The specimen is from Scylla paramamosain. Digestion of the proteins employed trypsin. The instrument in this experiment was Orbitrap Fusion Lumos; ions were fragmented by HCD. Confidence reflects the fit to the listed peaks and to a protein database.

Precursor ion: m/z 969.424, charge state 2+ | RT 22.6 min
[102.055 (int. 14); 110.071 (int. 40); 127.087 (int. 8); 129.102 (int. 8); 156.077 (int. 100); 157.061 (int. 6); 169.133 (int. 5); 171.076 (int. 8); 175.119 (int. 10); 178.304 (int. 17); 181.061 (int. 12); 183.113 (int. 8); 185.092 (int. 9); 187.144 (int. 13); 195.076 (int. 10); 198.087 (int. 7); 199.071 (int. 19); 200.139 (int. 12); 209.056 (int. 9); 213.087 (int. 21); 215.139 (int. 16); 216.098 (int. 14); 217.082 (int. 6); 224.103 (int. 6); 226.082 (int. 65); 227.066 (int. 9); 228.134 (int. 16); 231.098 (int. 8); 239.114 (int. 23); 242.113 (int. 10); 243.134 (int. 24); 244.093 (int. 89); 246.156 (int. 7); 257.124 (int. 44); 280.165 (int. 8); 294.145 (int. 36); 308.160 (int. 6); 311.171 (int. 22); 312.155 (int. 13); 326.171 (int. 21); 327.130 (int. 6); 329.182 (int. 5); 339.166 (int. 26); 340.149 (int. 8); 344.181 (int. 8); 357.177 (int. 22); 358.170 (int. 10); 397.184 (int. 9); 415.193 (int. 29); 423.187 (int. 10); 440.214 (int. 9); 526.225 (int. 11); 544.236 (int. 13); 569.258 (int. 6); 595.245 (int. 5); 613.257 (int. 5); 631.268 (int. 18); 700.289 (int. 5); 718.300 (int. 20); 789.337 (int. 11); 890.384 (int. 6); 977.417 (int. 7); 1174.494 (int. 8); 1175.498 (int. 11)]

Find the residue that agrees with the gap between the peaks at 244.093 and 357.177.
With a residue mass of 113.084, leucine or isoleucine (L/I) matches the gap of 113.084.

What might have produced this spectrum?
ENLETLGGM[Oxidation]STASSEGTTH [99%]

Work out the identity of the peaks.
a1 (102.055); H immonium (110.071); y1 (156.077); int TL-CO (187.144); int SE-H2O (199.071); int NL-CO (200.139); int ET-H2O (213.087); int TL (215.139); a2 (216.098); int SE (217.082); b2-H2O (226.082); b2-NH3 (227.066); int NL (228.134); int ET (231.098); y2-H2O (239.114); int LE (243.134); b2 (244.093); y2 (257.124); int LET-H2O (326.171); a3 (329.182); b3-H2O (339.166); b3-NH3 (340.149); int LET (344.181); b3 (357.177); y3 (358.170); y4-H2O (397.184); y4 (415.193); y5-H2O (526.225); y5 (544.236); b5-H2O (569.258); y6-H2O (613.257); y6 (631.268); y7-H2O (700.289); y7 (718.300); y8 (789.337); y9 (890.384); y10 (977.417); y13-CH4SO (1174.494); y13-CH4SO 13C (1175.498)